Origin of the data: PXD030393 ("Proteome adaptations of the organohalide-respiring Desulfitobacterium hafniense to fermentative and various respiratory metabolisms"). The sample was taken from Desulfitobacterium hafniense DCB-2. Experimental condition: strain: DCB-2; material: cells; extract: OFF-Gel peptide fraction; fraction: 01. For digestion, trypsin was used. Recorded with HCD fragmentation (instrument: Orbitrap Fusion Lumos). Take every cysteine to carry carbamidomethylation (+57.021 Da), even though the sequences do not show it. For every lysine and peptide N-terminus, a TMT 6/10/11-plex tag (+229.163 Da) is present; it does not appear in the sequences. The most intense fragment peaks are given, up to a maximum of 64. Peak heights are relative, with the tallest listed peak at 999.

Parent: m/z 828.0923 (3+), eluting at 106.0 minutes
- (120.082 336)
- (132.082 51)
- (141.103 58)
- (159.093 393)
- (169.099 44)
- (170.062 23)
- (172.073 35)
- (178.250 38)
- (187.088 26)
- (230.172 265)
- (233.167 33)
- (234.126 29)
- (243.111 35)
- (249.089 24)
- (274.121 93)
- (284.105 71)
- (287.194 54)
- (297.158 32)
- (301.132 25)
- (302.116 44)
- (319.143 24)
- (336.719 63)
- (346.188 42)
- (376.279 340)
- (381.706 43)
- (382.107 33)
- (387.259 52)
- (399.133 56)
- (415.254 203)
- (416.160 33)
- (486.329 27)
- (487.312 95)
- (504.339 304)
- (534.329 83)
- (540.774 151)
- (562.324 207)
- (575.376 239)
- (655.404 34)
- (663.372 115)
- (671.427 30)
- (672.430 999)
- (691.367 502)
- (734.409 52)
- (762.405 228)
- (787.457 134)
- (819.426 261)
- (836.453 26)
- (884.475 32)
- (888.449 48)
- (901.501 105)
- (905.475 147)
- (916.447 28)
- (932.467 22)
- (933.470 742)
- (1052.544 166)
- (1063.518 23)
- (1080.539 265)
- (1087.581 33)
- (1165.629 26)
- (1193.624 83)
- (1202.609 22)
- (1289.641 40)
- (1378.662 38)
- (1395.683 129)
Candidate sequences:
- GQFEAGNFLSDWNDPAQK, probability 0.99
Modified residues: only the fixed ones
Elemental formula: C106[13C]8H166N26[15N]2O34
Calculated monoisotopic mass: 2481.2330 Da
Mass error: +8.9 ppm
Matched intensity: 91%
Cleavages seen: 17 of 17
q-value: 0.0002
Species: Desulfitobacterium hafniense
Order not shown by the fragments: none
Peak annotations: 672.430 (y4), 933.470 (b7), 691.367 (b4), 159.093 (imm(W)), 376.279 (y1), 120.082 (imm(F)), 504.339 (y2), 230.172 (intact tag), 1080.539 (b8), 819.426 (b6), 575.376 (y3), 762.405 (b5), 562.324 (b3), 415.254 (b2), 1052.544 (a8), 905.475 (a7), 787.457 (y5), 1395.683 (b11), 663.372 (a4), 901.501 (y6), 487.312 (y2-NH3), 274.121 (int. DW-CO), 534.329 (a3), 1193.624 (b9), 336.719 (y4^2), 141.103 (int. PA-CO), 287.194 (b1), 387.259 (a2), 734.409 (a5), 169.099 (int. PA), 302.116 (int. DW), 1289.641 (y9), 1378.662 (b11-NH3), 243.111 (int. AGN), 172.073 (int. GN), 655.404 (y4-NH3), 416.160 (int. DWN), 1087.581 (y7), 297.158 (int. PAQ), 884.475 (y6-NH3), 916.447 (b7-NH3), 486.329 (y2-H2O), 1165.629 (a9), 301.132 (int. WN), 319.143 (int. GNF), 1063.518 (b8-NH3), 1202.609 (y8)